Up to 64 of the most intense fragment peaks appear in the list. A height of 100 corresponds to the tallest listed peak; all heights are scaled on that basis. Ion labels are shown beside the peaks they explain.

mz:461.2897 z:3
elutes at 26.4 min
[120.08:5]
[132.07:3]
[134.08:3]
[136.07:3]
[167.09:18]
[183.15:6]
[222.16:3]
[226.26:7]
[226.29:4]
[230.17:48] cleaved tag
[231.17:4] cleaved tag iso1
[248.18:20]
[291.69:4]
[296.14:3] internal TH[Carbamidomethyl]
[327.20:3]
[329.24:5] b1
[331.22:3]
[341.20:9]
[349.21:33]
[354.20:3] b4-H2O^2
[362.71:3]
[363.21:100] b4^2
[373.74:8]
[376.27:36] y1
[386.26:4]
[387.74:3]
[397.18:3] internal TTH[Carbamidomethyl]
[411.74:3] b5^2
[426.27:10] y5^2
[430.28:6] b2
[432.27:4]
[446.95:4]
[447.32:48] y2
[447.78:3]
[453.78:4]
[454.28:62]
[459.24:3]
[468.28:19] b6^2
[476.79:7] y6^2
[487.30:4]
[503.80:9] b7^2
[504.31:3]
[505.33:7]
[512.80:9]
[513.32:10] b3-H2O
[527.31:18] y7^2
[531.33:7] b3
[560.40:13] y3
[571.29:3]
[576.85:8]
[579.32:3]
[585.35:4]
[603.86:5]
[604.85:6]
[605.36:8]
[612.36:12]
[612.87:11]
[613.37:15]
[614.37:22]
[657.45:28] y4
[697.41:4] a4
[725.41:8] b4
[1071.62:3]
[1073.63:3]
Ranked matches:
* [TMT6plex]-VTTH[Carbamidomethyl]PLAK[TMT6plex]	good
Elemental formula: C57[13C]8H110N14[15N]2O16
Monoisotopic mass: 1380.8495 Da
Precursor mass error: -1.6 ppm
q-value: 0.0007
Taxon: Homo sapiens
Observed mass: 1380.847 Da

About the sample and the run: The specimen is from Homo sapiens. Recorded for this sample: strain: SaOS-2; material: osteosarcoma cells; tmt mix: MST4 overexpression and empty vector control, three replicates each. Digest: trypsin. Acquired on Orbitrap Fusion with HCD.